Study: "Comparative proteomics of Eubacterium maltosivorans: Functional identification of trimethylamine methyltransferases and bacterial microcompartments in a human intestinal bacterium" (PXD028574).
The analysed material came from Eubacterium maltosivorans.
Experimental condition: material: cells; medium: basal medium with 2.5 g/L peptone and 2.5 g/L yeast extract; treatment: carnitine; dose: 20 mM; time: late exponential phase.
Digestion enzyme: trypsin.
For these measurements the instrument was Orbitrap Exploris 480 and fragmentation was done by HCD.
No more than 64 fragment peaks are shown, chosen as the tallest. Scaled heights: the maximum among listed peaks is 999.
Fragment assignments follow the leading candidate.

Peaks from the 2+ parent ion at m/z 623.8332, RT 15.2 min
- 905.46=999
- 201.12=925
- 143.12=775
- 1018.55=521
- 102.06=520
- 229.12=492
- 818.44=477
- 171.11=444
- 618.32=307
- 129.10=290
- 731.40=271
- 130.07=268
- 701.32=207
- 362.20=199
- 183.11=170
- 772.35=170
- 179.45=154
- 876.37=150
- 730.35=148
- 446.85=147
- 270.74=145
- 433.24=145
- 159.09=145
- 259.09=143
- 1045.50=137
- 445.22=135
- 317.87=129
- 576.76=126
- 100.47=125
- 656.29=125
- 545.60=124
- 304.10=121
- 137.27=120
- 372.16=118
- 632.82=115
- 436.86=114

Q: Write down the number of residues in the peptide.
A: Length: 12 residues.

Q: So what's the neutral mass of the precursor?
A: A neutral mass of 1245.652 Da follows from (m/z − 1.00728) × 2.

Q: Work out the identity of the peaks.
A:
102.06: a1
129.10: y1-H2O
201.12: a2
229.12: b2
362.20: y3
433.24: y4
618.32: y6
731.40: y7
818.44: y8
905.46: y9
1018.55: y10

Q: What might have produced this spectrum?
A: EVLSSLNAASQK (confident, 99%)

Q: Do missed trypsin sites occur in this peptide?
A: Missed cleavages: none.